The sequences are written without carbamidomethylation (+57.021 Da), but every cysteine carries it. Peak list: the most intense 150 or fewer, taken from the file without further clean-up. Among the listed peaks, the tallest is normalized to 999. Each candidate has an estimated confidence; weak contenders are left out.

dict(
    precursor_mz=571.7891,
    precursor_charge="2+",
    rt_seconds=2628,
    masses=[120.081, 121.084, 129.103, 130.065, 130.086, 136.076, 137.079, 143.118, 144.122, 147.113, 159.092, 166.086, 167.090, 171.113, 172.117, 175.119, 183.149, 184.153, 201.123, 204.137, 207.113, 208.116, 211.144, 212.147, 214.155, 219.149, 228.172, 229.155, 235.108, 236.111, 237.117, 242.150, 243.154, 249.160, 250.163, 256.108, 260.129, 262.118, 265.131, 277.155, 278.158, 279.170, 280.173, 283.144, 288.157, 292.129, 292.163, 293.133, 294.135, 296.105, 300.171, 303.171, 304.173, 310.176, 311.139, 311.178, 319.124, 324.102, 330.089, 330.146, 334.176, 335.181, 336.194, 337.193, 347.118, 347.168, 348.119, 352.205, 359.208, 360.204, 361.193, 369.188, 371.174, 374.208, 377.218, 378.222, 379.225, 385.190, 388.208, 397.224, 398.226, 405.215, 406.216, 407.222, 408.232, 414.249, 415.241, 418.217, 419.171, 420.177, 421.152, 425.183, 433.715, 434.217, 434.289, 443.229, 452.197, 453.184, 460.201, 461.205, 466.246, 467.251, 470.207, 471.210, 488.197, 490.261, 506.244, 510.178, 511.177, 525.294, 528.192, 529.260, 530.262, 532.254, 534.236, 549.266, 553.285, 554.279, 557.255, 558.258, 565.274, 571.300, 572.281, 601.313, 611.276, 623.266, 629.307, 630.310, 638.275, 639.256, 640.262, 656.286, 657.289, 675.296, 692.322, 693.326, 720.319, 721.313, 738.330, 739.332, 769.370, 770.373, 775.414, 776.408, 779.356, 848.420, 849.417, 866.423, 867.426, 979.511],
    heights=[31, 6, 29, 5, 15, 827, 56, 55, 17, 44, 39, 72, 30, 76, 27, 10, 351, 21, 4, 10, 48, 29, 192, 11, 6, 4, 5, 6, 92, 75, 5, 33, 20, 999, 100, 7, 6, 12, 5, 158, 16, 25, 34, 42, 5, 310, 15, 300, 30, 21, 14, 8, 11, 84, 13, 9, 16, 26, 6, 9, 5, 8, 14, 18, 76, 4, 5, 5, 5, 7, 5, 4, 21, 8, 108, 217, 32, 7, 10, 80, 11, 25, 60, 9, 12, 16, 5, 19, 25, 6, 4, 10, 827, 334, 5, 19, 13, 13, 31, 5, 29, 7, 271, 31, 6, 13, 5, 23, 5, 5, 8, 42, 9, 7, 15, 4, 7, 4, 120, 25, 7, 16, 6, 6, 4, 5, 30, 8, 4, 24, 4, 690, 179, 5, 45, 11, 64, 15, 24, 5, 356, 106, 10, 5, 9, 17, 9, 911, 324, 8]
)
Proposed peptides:
#1 YLPLWCYK (prob. 99%)
Formula: C57H79N11O12S
Precursor mass error: +0.5 ppm
Share of listed intensity explained: 75%
Observed mass: 1141.564 Da
Assignments: 249.160 (a2); 866.423 (y6); 136.076 (Y immonium); 433.715 (y6++); 656.286 (y4); 769.370 (y5); 183.149 (int. LP-CO); 434.217 (y6++ M+1); 867.426 (y6 M+1); 470.207 (y3); 211.144 (int. LP); 657.289 (y4 M+1); 277.155 (b2); 557.255 (int. PLWC); 770.373 (y5 M+1); 250.163 (a2 M+1); 310.176 (y2); 397.224 (int. PLW); 347.118 (int. WC); 720.319 (int. PLWCY); 137.079 (Y immonium M+1); 147.113 (y1); 159.092 (W immonium); 471.210 (y3 M+1); 460.201 (int. LWC); 129.103 (y1-H2O); 324.102 (int. CY); 558.258 (int. PLWC M+1); 639.256 (y4-NH3); 510.178 (int. WCY); 296.105 (int. CY-CO); 184.153 (int. LP-CO M+1); 278.158 (b2 M+1); 319.124 (int. WC-CO); 130.086 (y1-NH3); 300.171 (int. LW); 452.197 (y3-H2O); 453.184 (y3-NH3); 490.261 (y7++); 212.147 (int. LP M+1); 398.226 (int. PLW M+1); 311.178 (y2 M+1); 374.208 (b3); 979.511 (y7); 385.190 (y5++); 461.205 (int. LWC M+1); 348.119 (int. WC M+1); 623.266 (int. LWCY); 511.177 (int. WCY M+1); 640.262 (y4-NH3 M+1); 638.275 (y4-H2O)

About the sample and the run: Sample conditions: run type: standard. The technique used to fragment the peptides was HCD. The sample consists of synthetic peptides.